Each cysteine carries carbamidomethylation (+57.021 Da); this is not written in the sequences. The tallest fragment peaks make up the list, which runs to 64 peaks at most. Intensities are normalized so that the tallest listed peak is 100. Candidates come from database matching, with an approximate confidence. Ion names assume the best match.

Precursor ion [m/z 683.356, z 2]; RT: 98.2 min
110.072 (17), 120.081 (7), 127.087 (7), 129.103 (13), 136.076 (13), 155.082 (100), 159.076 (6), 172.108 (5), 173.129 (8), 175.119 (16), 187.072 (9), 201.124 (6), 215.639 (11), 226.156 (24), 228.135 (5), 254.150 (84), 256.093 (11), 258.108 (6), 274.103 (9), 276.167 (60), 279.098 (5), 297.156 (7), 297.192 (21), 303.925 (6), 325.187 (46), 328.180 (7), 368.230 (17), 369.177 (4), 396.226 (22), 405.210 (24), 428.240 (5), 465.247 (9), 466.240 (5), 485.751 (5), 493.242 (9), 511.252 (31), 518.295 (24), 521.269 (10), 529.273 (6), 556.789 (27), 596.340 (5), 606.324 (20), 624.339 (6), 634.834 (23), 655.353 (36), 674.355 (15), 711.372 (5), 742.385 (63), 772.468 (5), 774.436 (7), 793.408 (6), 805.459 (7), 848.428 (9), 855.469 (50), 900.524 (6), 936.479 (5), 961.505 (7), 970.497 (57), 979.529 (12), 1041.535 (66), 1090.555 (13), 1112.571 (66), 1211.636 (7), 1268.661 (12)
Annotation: 110.072: imm. H | 127.087: a2 | 155.082: b2 | 159.076: AD-CO internal | 173.129: LS-CO internal | 175.119: y1 | 187.072: AD internal | 201.124: LS internal | 226.156: a3 | 228.135: GVA internal | 254.150: b3 | 258.108: AAD internal | 276.167: y2 | 297.192: a4 | 325.187: b4 | 368.230: a5 | 396.226: b5 | 405.210: y3 | 428.240: y7^2 | 485.751: y8^2 | 493.242: b6-H2O | 511.252: b6 | 518.295: y4 | 521.269: y9^2 | 556.789: y10^2 | 596.340: a7 | 606.324: y11^2 | 624.339: b7 | 634.834: y12^2 | 655.353: y5 | 674.355: precursor-H2O^2 | 711.372: b8 | 742.385: y6 | 848.428: b9 | 855.469: y7 | 961.505: b10 | 970.497: y8 | 1041.535: y9 | 1090.555: b11 | 1112.571: y10 | 1211.636: y11 | 1268.661: y12
Peptide matches:
* PGVAADLSHIETR [99%]
Modified residues: none | Calculated monoisotopic mass: 1364.7048 Da | Explained intensity: 86% | Cleavages seen: 12 of 12 | Protein: Malate dehydrogenase, mitochondrial (Mdh2, P08249) | Specificity: one end was not made by the enzyme

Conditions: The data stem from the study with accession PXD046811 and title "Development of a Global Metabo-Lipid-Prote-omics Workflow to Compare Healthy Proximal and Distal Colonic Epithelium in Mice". The biological source of the sample is Mus musculus. The enzyme used for digestion was trypsin. Acquired on Q Exactive HF-X with HCD.